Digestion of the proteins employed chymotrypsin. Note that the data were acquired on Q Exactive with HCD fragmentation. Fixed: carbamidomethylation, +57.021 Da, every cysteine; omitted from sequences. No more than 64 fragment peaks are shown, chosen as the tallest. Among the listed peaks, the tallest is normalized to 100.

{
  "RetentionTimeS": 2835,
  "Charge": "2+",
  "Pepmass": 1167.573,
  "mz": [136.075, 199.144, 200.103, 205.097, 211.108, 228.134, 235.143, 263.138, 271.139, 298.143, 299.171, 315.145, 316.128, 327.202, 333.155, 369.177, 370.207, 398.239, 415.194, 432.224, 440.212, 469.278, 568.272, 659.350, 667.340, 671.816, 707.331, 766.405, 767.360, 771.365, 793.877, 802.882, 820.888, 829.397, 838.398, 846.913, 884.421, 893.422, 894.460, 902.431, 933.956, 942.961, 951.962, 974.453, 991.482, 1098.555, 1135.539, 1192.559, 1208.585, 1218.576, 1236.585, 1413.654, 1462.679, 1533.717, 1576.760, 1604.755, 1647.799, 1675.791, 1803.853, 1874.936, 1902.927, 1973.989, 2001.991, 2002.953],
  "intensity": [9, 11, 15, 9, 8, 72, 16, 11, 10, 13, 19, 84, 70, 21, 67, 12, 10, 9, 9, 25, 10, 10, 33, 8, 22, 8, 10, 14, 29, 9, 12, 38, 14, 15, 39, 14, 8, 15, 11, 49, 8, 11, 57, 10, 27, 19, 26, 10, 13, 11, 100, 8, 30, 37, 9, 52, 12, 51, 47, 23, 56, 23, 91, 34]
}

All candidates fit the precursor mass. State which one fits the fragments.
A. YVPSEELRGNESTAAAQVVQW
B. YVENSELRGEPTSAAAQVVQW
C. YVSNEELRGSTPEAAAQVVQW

YVSNEELRGSTPEAAAQVVQW, candidate C. Matches (b and y ions) = 17 for A, 18 for B and 22 for C.

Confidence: 99%
Marked peaks:
- 205.10: y1
- 333.16: y2
- 432.22: y3
- 659.35: y5
- 1098.56: y10
- 263.14: b2
- 991.48: b8
- 1135.54: b10
- 568.27: b10^2+
- 1236.59: b11
- 1462.68: b13
- 1533.72: b14
- 767.36: b14^2+
- 1604.76: b15
- 802.88: b15^2+
- 1675.79: b16
- 838.40: b16^2+
- 1803.85: b17
- 902.43: b17^2+
- 1902.93: b18
- 951.96: b18^2+
- 2001.99: b19
- 315.15: y2-18
- 316.13: y2-17
- 415.19: y3-17
- 974.45: b8-17
- 1218.58: b11-18
- 793.88: b15-18^2+
- 829.40: b16-18^2+
- 893.42: b17-18^2+
- 942.96: b18-18^2+
- 235.14: a2
- 1208.59: a11
- 1576.76: a15
- 1647.80: a16
- 1973.99: a19
- 199.14: int VV
- 200.10: int AQ
- 228.13: int QV
- 271.14: int AAQ
- 299.17: int AQV
- 327.20: int QVV
- 369.18: int PEAA
- 370.21: int AAQV
- 398.24: int AQVV
- 440.21: int PEAAA
- 136.08: imm(Y)